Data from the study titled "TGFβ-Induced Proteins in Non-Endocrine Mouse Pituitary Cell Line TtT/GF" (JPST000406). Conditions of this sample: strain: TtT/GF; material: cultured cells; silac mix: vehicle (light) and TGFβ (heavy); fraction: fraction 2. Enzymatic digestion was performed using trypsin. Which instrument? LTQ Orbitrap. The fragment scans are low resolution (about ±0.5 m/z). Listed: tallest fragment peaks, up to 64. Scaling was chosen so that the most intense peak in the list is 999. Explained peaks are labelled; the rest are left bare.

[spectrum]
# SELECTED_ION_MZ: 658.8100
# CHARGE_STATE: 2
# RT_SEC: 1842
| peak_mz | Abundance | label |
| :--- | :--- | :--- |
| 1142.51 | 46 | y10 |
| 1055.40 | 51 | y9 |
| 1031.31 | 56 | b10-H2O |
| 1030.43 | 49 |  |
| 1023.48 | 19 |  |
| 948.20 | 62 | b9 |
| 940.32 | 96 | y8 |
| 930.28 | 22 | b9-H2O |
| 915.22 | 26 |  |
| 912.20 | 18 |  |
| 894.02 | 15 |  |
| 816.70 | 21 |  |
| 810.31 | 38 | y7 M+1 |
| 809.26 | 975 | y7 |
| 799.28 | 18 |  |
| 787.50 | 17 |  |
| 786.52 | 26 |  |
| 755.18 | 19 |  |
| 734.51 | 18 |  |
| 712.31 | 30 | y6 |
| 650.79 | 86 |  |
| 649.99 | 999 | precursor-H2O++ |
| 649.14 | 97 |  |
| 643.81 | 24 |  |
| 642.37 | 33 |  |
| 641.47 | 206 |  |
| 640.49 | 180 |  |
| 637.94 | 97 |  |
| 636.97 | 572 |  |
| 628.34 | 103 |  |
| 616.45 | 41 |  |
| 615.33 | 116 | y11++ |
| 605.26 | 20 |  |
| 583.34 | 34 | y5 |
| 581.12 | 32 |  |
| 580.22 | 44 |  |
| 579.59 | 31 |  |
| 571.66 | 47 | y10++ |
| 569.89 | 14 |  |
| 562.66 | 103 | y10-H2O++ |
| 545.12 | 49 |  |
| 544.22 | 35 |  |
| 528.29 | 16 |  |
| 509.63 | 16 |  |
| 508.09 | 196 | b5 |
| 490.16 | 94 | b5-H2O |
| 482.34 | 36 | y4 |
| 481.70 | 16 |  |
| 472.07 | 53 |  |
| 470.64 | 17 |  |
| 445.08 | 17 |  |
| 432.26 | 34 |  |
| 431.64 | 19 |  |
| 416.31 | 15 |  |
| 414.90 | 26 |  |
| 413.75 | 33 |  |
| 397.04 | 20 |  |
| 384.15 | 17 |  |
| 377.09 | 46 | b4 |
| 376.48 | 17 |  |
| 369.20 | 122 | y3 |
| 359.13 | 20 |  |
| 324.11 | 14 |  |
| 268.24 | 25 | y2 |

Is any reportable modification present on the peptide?
Yes, namely a heavy SILAC label on R12.

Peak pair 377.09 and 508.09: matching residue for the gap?
The two peaks differ by 131.00; this matches methionine (M), residue mass 131.04.

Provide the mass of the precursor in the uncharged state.
The value is 1315.605 Da, the product of (m/z − 1.00728) and 2.

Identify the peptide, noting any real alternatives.
SSSDMPETITSR[+6.0201]
Match confidence: 99%

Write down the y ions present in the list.
y2, y3, y4, y5, y6, y7, y8, y9, y10 and y11.

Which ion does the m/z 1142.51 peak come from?
That's y10 at m/z 1142.51, in other words the last 10 residues (SDMPETITSR), charge 1+.

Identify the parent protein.
Signal peptide peptidase (Hm13, Q9D8V0), residues 62 to 73 (shared; other genes: 1).

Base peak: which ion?
The ion precursor-H2O++ gives the peak at m/z 649.99; it corresponds to the whole peptide after loss of water.